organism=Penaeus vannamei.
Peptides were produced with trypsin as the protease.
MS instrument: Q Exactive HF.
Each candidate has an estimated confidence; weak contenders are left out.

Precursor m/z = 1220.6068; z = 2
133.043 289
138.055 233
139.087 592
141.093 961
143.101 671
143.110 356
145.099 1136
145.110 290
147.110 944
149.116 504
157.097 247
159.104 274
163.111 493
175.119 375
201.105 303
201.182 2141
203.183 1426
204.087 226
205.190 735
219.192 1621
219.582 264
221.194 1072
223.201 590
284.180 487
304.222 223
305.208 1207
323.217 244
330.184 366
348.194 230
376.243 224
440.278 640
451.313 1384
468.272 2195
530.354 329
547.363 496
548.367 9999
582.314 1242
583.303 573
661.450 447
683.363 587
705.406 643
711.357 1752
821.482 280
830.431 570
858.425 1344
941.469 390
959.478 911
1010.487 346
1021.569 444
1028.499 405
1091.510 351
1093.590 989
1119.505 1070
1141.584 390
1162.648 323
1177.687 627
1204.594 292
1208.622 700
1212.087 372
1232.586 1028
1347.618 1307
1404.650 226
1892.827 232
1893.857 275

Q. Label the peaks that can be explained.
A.
ion	m/z
imm(C(cam))	133.04
tag ion	305.21
a1	440.28
y1	451.31
b1	468.27
y2-H2O	530.35
y2	548.37
b2	582.31
y3	661.45
a3	683.36
b3	711.36
y4	821.48
a4	830.43
b4	858.43
b5-H2O	941.47
b5	959.48
a6	1091.51
y7	1093.59
b6	1119.51
a7	1204.59
y8	1208.62
p-NH3++	1212.09
b7	1232.59
b8	1347.62
b9	1404.65
b13	1892.83

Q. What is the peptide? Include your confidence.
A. (+304.21)-YNEFTC(+57.02)LN(+0.98)GSQC(+57.02)IPK(+304.21) (confident)

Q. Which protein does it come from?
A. Basement membrane-specific heparan sulfate proteoglycan core protein (C7M84_024880, A0A3R7MHL2), residues 173 to 187.

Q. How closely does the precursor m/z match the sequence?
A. Calculation gives m/z 1220.6085, hence an error of -1.4 ppm.

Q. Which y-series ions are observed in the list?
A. y1, y2, y3, y4, y7 and y8.

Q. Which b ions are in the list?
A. b1, b2, b3, b4, b5, b6, b7, b8, b9 and b13.